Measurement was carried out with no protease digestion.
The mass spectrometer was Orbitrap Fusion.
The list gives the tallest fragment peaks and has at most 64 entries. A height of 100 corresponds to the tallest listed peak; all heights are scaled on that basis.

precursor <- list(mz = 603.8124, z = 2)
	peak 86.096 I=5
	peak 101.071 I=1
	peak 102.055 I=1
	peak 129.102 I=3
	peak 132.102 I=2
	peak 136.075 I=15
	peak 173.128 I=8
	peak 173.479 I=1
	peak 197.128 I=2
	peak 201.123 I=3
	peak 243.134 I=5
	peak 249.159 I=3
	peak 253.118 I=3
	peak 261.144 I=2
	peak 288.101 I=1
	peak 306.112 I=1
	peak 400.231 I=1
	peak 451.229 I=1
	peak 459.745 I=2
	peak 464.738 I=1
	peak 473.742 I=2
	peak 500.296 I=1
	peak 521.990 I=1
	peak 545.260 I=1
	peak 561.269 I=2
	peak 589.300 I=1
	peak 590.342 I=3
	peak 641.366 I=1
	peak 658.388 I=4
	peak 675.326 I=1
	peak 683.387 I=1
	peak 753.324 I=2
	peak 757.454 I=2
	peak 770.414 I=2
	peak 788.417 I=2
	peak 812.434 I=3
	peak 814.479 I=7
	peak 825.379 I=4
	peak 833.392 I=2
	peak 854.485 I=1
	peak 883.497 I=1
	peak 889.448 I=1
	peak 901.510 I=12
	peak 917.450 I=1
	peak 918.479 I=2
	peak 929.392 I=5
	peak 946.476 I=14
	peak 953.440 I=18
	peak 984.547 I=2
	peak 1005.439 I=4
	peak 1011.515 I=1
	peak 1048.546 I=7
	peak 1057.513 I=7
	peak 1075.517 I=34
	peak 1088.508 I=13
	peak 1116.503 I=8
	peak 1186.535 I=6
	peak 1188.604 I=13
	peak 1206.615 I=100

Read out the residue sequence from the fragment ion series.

The precursor m/z of 603.8124 at charge 2+ translates to a neutral mass of 1205.610 Da.

y ions: C-terminus first, starting mass water plus a proton (19.018):
y1 132.102: +113.084 = L/I
y2 261.144: +129.042 = E
y 658.388: +397.244 = an unread stretch
y 757.454: +99.066 = V
y 814.479: +57.025 = G
y 901.510: +87.031 = S
y 1048.546: +147.036 = M(+15.99)
Gap from the last y ion to MH+: 158.07 = a gap (could be A + S, or G + T, in either order)

Reading from the N-terminal end, the b series starts at a proton (1.007):
b 306.112: +305.105 = an unread stretch
b 833.392: +527.280 = an unread stretch
b 946.476: +113.084 = L/I
b 1075.517: +129.041 = E
MH+ less water exceeds the last b ion by 113.09, corresponding to L/I

Between the cleavages of b 833.392 and y 658.388, by the precursor mass: 284.16 = a gap (could be Q + R, in either order)

That gives <158.07>M[+15.9949]SGV<284.16>LEL; these steps do not settle the rest. Leu and Ile weigh the same, so both are written L.

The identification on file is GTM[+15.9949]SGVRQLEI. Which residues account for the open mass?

158.07 Da is GT, whose residues add up to 158.069.
284.16 Da is RQ, whose residues add up to 284.160.
Peptide mass: 1205.607 Da (calculated).

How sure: 99%
Explained peaks: 86.096 = immonium L/I | 101.071 = immonium Q | 102.055 = immonium E | 132.102 = y_1 | 243.134 = y_2-H2O | 261.144 = y_2 | 288.101 = b_3-H2O | 306.112 = b_3 | 400.231 = internal SGVR | 464.738 = b_9-H2O^2 | 473.742 = b_9^2 | 641.366 = y_5-NH3 | 658.388 = y_5 | 757.454 = y_6 | 814.479 = y_7 | 833.392 = b_8 | 883.497 = y_8-H2O | 901.510 = y_8 | 918.479 = a_9 | 946.476 = b_9 | 984.547 = y_9-CH4SO | 1011.515 = b_10-CH4SO | 1048.546 = y_9 | 1057.513 = b_10-H2O | 1075.517 = b_10 | 1206.615 = prec
Probably co-isolated: SLYKDAM[+15.9949]QYA/2 at m/z 603.28, with 201.123 = b_2 | 253.118 = y_2 | 825.379 = b_7 | 953.440 = b_8 | 1005.439 = y_8 | 1116.503 = b_9